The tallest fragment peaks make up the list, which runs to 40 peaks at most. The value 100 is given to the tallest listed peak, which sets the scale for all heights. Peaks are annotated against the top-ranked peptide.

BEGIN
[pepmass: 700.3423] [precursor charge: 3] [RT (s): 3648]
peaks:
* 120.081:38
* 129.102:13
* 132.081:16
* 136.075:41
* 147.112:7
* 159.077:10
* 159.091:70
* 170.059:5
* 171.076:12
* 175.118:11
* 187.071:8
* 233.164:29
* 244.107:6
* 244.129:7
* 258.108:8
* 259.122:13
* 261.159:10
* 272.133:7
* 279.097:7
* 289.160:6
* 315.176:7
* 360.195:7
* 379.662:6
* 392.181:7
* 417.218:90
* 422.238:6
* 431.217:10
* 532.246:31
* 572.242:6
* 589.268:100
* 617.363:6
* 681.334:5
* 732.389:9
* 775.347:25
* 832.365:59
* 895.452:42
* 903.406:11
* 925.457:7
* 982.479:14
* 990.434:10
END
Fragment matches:
175.118: y1+
289.160: y3+
360.195: y4+
417.218: y5+
532.246: y6+
589.268: y7+
775.347: y8+
832.365: y9+
903.406: y10+
990.434: y11+
261.159: b2+
617.363: b5+
732.389: b6+
895.452: b7+
272.133: y3-NH3+
572.242: y7-NH3+
379.662: y8-NH3++
244.129: b4-NH3++
233.164: a2+
159.077: int(SA)
244.107: int(GW)
279.097: int(DY)
392.181: int(IDY)
120.081: Imm-F
136.075: Imm-Y
159.091: Imm-W
Peptide call: FIDKIDYITSAGWGDGAGGR (almost certain, 99%)
Mods: none; Chemical formula: C94H139N25O30; Calculated monoisotopic mass: 2098.0120 Da; Backbone bonds with an ion: 14 of 19; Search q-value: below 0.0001; Protein match: Glutaconate CoA-transferase subunit B (HMPREF9195_01432, A0AA87TER8); Position in protein: 158-177

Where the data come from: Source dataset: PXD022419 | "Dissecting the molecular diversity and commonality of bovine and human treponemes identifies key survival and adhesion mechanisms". The sample: material: cell pellet. Proteolysis: trypsin. The peptides were measured on Q Exactive.